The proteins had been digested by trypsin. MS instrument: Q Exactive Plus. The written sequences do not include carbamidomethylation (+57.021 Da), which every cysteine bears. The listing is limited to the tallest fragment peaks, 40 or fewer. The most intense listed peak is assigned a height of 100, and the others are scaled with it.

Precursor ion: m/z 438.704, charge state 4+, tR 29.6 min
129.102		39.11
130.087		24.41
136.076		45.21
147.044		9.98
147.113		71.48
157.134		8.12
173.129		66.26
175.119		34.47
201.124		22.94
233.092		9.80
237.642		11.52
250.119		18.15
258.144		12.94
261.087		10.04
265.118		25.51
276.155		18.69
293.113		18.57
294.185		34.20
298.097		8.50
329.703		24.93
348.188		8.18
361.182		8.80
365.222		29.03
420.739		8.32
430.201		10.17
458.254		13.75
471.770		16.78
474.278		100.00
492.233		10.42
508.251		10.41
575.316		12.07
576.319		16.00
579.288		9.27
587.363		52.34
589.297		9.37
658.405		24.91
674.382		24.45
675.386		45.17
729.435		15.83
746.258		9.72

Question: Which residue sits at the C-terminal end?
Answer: Arginine, R.

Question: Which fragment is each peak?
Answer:
m/z 175.119: y1 +R
m/z 474.278: y4 +GNK
m/z 237.642: y4(2+)
m/z 587.363: y5 +L
m/z 294.185: y5(2+)
m/z 658.405: y6 +A
m/z 329.703: y6(2+)
m/z 729.435: y7 +A
m/z 365.222: y7(2+)
m/z 458.254: y9(2+) +GE
m/z 589.297: y11(2+) +FD
m/z 492.233: y13(3+) +CH
m/z 420.739: y8-H2O(2+)
m/z 261.087: b2-NH3
m/z 250.119: a2
m/z 298.097: int. CH
m/z 136.076: imm(Y)

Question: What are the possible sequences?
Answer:
  NYCHFDGEAALGNKR (confidence 99%)

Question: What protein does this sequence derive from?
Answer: Phosphorylase family protein (TGGT1_310640, A0A125YRW3), residues 134 to 148.